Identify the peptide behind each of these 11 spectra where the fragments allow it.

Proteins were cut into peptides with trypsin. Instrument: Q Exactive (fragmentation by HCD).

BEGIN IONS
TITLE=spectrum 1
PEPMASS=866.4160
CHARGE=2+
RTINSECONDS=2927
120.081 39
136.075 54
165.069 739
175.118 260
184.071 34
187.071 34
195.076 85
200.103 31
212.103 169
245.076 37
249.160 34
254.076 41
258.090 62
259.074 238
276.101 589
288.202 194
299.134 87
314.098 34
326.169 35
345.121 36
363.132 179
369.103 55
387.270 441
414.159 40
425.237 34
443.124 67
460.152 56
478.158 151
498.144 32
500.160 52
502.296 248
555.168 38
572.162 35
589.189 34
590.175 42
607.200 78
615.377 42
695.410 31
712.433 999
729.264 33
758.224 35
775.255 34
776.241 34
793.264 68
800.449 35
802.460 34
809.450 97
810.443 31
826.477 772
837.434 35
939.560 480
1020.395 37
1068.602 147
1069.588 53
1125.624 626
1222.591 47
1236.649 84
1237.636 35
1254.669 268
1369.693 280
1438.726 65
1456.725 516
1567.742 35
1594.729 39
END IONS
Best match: M(ox)QSDEGEINPIDVLR
Confidence in the match: very strong
PTMs: oxidation on M1 | Formula: C71H118N20O28S | Monoisotopic mass: 1730.8145 Da
Ion assignments:
y1	175.118
int. EG	187.071
b2-CH4SO	212.103
int. DE	245.076
b2-H2O	258.090
b2-NH3	259.074
b2	276.101
y2	288.202
b3-CH4SO	299.134
int. PID	326.169
b3-H2O	345.121
b3	363.132
y3	387.270
b4-CH4SO	414.159
int. PIDV	425.237
b4-H2O	460.152
b4	478.158
y4	502.296
b5-H2O	589.189
b5-NH3	590.175
b5	607.200
y5	615.377
y6-NH3	695.410
y6	712.433
b7-CH4SO	729.264
b7-H2O	775.255
b7-NH3	776.241
b7	793.264
y7-NH3	809.450
y7	826.477
y8	939.560
b9	1020.395
y9	1068.602
y10	1125.624
y11-H2O	1236.649
y11-NH3	1237.636
y11	1254.669
y12	1369.693
y13-H2O	1438.726
y13	1456.725
y14-NH3	1567.742

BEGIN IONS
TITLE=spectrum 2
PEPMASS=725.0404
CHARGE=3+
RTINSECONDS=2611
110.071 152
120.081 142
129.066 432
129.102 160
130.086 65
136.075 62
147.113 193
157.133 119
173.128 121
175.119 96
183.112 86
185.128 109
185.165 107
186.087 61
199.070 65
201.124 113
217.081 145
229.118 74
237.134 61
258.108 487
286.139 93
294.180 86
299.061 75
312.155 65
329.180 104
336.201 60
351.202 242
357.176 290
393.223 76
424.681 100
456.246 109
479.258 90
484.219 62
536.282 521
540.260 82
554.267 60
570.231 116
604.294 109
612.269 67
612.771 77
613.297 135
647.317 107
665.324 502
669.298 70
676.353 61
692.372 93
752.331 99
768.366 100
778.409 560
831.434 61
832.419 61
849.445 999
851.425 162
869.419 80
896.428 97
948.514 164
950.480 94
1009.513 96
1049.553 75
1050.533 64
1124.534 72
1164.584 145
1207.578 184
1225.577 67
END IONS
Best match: GAEVVVHM(ox)GIDTVALEGQGFK
Confidence in the match: very strong
PTMs: oxidation on M8 | Formula: C95H153N25O31S | Monoisotopic mass: 2172.0885 Da
Ion assignments:
immonium H	110.071
immonium F	120.081
b2	129.066
y1-H2O	129.102
y1-NH3	130.086
y1	147.113
int. AL-CO	157.133
int. TV-CO	173.128
int. TV-H2O	183.112
int. AL	185.128
int. GQ	186.087
int. DT-H2O	199.070
int. TV	201.124
int. DT	217.081
int. EV	229.118
int. VH	237.134
b3	258.108
int. GID	286.139
y2	294.180
a4	329.180
int. VVH	336.201
y3	351.202
b4	357.176
b5	456.246
y4	479.258
y5	536.282
b12-H2O^2	604.294
b12^2	613.297
y6-H2O	647.317
y6	665.324
b7	692.372
y7	778.409
y8-H2O	831.434
y8-NH3	832.419
y8	849.445
b9	896.428
y9	948.514
b10	1009.513
y10	1049.553
b11	1124.534
y11	1164.584
b12-H2O	1207.578
b12	1225.577

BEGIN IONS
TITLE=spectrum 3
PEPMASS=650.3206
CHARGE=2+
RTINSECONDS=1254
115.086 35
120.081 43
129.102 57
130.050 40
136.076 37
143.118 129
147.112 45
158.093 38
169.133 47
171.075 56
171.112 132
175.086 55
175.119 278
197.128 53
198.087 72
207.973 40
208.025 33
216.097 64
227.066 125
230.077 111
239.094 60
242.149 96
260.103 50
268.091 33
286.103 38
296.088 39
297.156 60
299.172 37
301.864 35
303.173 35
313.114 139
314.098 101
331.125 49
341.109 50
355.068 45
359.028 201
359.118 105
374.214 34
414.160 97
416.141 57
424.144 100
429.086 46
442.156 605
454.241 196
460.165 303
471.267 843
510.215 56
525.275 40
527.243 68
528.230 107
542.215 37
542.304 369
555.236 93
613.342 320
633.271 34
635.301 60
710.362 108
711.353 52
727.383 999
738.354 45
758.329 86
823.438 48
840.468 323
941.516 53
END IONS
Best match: (ac)-SDNTINAAPAQR
Confidence in the match: weak
Could also be: (ac)-SDNTLNAAPAQR [weak]
Ion assignments under the best match:
b1	130.050
y1-NH3	158.093
y1	175.119
int. NT-H2O	198.087
int. NT	216.097
b2-H2O	227.066
int. DN	230.077
int. PAQ	297.156
int. INA	299.172
y2	303.173
a3	331.125
b3-H2O	341.109
b3	359.118
y3	374.214
b4-H2O	442.156
y4-NH3	454.241
b4	460.165
y4	471.267
y5-NH3	525.275
y5	542.304
b5-H2O	555.236
y6	613.342
y7-NH3	710.362
y7	727.383
b7	758.329
y8-NH3	823.438
y8	840.468
y9	941.516

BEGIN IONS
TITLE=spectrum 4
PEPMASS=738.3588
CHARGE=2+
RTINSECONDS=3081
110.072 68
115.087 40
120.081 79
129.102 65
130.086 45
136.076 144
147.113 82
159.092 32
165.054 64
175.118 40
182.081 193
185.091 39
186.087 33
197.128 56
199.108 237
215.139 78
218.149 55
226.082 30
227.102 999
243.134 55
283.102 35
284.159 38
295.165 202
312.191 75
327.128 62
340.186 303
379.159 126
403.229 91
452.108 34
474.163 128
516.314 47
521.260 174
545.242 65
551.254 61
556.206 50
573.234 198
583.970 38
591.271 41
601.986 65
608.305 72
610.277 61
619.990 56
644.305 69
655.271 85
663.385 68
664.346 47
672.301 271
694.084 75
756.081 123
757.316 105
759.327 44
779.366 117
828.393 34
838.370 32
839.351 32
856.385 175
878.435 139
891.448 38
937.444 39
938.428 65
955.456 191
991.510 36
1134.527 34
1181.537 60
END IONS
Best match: SPVPDNM(ox)VVPEIY
Confidence in the match: very strong
PTMs: oxidation on M7 | Formula: C66H102N14O22S | Monoisotopic mass: 1474.7014 Da
Ion assignments:
immonium Y	136.076
y1	182.081
b2	185.091
b3	284.159
y2	295.165
int. PDN	327.128
int. PEI	340.186
int. PDNM(ox)	474.163
y4	521.260
int. PDNM(ox)V	573.234
b6	610.277
int. PDNM(ox)VV	672.301
b7	757.316
a8	828.393
b8-H2O	838.370
b8-NH3	839.351
b8	856.385
b9-H2O	937.444
b9-NH3	938.428
b9	955.456
b11	1181.537

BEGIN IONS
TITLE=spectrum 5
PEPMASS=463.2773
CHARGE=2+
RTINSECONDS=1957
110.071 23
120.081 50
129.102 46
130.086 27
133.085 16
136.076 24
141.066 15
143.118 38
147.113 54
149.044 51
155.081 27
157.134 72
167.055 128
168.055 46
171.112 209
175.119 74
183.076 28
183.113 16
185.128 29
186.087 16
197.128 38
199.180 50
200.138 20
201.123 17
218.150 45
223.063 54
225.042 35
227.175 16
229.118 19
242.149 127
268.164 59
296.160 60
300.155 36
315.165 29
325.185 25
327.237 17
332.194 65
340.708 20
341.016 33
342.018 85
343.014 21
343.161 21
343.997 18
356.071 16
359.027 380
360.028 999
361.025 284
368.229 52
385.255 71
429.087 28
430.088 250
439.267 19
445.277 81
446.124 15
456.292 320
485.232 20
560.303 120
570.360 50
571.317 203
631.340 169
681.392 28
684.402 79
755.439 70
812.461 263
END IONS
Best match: IGALDAPLR
Confidence in the match: very strong
PTMs: none | Formula: C41H72N12O12 | Monoisotopic mass: 924.5393 Da
Ion assignments:
a2	143.118
b2	171.112
y1	175.119
b3	242.149
int. ALD	300.155
y3-NH3	368.229
y3	385.255
y4-NH3	439.267
y4	456.292
y5	571.317
y6	684.402
y7	755.439
y8	812.461

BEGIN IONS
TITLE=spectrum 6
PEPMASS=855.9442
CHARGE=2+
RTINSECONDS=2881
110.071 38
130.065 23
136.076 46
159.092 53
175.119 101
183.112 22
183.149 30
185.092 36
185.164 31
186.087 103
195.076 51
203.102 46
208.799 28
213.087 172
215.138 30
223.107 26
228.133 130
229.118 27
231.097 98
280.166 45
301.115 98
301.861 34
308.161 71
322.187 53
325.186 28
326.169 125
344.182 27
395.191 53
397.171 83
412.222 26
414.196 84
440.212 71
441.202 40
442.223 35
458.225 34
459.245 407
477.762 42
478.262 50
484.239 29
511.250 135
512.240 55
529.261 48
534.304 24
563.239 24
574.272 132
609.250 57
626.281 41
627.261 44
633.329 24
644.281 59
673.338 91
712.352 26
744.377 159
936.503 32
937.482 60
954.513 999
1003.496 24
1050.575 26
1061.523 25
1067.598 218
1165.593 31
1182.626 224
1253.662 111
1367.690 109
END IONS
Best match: ETLNADLPLAVDHFR
Confidence in the match: very strong
PTMs: none | Formula: C76H119N21O24 | Monoisotopic mass: 1709.8737 Da
Ion assignments:
immonium H	110.071
y1	175.119
int. NA	186.087
a2	203.102
b2-H2O	213.087
int. TL	215.138
int. LN	228.133
int. DL	229.118
b2	231.097
int. NAD	301.115
y2	322.187
b3-H2O	326.169
b3	344.182
int. LNAD	414.196
b4-H2O	440.212
b4-NH3	441.202
y3-NH3	442.223
b4	458.225
y3	459.245
y8^2	477.762
y8^2 iso1	478.262
b5-H2O	511.250
b5-NH3	512.240
b5	529.261
y9^2	534.304
y4	574.272
b6-H2O	626.281
b6-NH3	627.261
b6	644.281
y5	673.338
y6	744.377
y8-H2O	936.503
y8-NH3	937.482
y8	954.513
y9-NH3	1050.575
y9	1067.598
y10-NH3	1165.593
y10	1182.626
y11	1253.662

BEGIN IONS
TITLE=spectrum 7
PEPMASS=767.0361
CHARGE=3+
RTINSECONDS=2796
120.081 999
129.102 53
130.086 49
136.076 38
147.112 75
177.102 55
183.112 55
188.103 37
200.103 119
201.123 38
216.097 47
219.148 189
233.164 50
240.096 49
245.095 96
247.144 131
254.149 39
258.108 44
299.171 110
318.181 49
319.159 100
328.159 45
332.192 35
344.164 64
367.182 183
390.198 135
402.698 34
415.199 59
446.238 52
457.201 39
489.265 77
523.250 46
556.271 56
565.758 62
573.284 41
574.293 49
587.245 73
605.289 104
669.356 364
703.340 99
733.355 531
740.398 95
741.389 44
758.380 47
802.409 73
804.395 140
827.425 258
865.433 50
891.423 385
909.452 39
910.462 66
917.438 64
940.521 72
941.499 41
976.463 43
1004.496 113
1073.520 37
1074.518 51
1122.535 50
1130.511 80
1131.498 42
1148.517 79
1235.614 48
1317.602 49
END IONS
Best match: FVAQQEVDSSGFLSAPM(ox)VAGDK
Confidence in the match: very strong
PTMs: oxidation on M17 | Formula: C100H155N25O35S | Monoisotopic mass: 2298.0838 Da
Ion assignments:
immonium F	120.081
y1-H2O	129.102
y1-NH3	130.086
y1	147.112
int. LS-H2O	183.112
int. AQ	200.103
int. LS	201.123
a2	219.148
int. QE-H2O	240.096
int. PM(ox)	245.095
b2	247.144
int. QE	258.108
int. VAQ	299.171
b3	318.181
y3	319.159
int. AQQ	328.159
int. PM(ox)V	344.164
y7^2	367.182
y4	390.198
y8^2	402.698
int. APM(ox)V	415.199
b4	446.238
int. AQQE	457.201
y5	489.265
b5	574.293
int. PM(ox)VAGD	587.245
y7-CH4SO	669.356
b6	703.340
y7	733.355
y8-CH4SO	740.398
b7	802.409
y8	804.395
y9-CH4SO	827.425
y9	891.423
b8	917.438
y10	1004.496
b11-H2O	1130.511
b11-NH3	1131.498
b11	1148.517

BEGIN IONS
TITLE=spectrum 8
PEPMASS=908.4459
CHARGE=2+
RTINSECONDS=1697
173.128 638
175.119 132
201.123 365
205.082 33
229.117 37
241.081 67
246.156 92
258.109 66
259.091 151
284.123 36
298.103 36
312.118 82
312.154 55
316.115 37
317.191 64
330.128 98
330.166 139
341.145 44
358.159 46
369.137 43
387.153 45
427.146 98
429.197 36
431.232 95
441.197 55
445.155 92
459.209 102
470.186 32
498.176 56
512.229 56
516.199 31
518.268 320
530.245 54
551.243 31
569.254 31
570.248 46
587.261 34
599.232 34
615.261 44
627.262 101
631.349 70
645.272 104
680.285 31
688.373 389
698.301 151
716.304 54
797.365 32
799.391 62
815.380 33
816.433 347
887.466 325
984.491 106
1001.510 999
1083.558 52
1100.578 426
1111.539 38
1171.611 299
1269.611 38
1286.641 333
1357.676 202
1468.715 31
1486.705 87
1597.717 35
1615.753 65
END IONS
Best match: TVEEADAVNAQGLSNAAR
Confidence in the match: very strong
PTMs: none | Formula: C73H122N24O30 | Monoisotopic mass: 1814.8759 Da
Ion assignments:
a2	173.128
y1	175.119
b2	201.123
int. VE	229.117
int. EE-H2O	241.081
y2	246.156
int. ADA	258.109
int. EE	259.091
int. EAD-H2O	298.103
int. EEA-H2O	312.118
b3-H2O	312.154
int. EAD	316.115
y3	317.191
int. EEA	330.128
b3	330.166
int. VEE	358.159
int. EADA	387.153
int. VEEA	429.197
y4	431.232
b4-H2O	441.197
int. EEAD	445.155
b4	459.209
b5-H2O	512.229
y5	518.268
b5	530.245
b6-H2O	627.262
y6	631.349
b6	645.272
y7	688.373
b7-H2O	698.301
b7	716.304
b8-H2O	797.365
b8	815.380
y8	816.433
y9	887.466
y10-NH3	984.491
y10	1001.510
y11-NH3	1083.558
y11	1100.578
y12	1171.611
y13-NH3	1269.611
y13	1286.641
y14	1357.676
y15-H2O	1468.715
y15	1486.705
y16	1615.753

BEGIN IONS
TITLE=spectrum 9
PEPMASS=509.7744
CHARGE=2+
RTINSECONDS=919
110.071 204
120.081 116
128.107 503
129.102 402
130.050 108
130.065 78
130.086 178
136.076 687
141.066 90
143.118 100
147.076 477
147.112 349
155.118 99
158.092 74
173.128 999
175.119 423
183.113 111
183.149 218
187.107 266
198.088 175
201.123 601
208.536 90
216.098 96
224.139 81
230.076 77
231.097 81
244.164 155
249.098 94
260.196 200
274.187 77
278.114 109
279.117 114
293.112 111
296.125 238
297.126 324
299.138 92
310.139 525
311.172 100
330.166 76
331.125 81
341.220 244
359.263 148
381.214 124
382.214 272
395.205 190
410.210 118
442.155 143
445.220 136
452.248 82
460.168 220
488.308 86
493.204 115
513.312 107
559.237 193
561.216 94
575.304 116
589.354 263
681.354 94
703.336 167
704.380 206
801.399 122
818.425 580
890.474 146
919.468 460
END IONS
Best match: VTNDTEVIK
Confidence in the match: very strong
PTMs: none | Formula: C43H75N11O17 | Monoisotopic mass: 1017.5342 Da
Ion assignments:
y1-H2O	129.102
y1-NH3	130.086
y1	147.112
a2	173.128
b2-H2O	183.113
b2	201.123
y2	260.196
int. TEV	330.166
int. TND	331.125
y3	359.263
int. NDTE	460.168
y4	488.308
y5	589.354
y6	704.380
y7-NH3	801.399
y7	818.425
y8	919.468

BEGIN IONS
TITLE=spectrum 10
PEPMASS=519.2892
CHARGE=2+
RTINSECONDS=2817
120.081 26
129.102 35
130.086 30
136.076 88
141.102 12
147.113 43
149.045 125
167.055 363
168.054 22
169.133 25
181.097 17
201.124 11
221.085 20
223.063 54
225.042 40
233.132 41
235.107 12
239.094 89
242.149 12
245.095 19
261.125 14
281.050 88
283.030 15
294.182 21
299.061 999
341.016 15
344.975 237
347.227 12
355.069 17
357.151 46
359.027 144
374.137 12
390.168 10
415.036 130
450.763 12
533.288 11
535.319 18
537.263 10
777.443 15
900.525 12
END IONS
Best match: M(ox)LEILQFK
Confidence in the match: strong
PTMs: oxidation on M1 | Formula: C48H80N10O13S | Monoisotopic mass: 1036.5627 Da
Ion assignments:
immonium F	120.081
y1-H2O	129.102
y1-NH3	130.086
y1	147.113
a2	233.132
b2	261.125
y2	294.182
b3	390.168
y4	535.319
y6	777.443

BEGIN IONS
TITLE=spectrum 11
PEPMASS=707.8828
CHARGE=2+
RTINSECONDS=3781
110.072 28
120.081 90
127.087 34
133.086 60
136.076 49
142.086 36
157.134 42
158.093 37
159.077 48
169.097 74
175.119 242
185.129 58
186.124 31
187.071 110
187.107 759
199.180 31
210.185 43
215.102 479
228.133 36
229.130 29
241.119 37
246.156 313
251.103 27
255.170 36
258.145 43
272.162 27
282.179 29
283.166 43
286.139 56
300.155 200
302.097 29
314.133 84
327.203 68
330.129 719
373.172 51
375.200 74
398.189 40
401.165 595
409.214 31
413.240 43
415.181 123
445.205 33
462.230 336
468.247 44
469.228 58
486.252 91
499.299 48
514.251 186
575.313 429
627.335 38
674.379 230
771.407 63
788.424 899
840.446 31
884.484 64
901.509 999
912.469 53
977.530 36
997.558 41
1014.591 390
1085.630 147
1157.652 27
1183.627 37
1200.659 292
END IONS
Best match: DVDALLNVLSEAR
Confidence in the match: very strong
PTMs: none | Formula: C60H103N17O22 | Monoisotopic mass: 1413.7464 Da
Ion assignments:
int. AL-CO	157.134
y1-NH3	158.093
int. DA-CO	159.077
y1	175.119
int. AL	185.129
int. DA	187.071
a2	187.107
b2	215.102
int. LN	228.133
y2-NH3	229.130
y2	246.156
int. VDA	286.139
int. DAL	300.155
int. LNV	327.203
b3	330.129
a4	373.172
y3	375.200
b4	401.165
int. DALL	413.240
y4-NH3	445.205
y4	462.230
a5	486.252
b5	514.251
y5	575.313
b6	627.335
y6	674.379
y7	788.424
b8	840.446
y8-NH3	884.484
y8	901.509
y9-NH3	997.558
y9	1014.591
y10	1085.630
y11-NH3	1183.627
y11	1200.659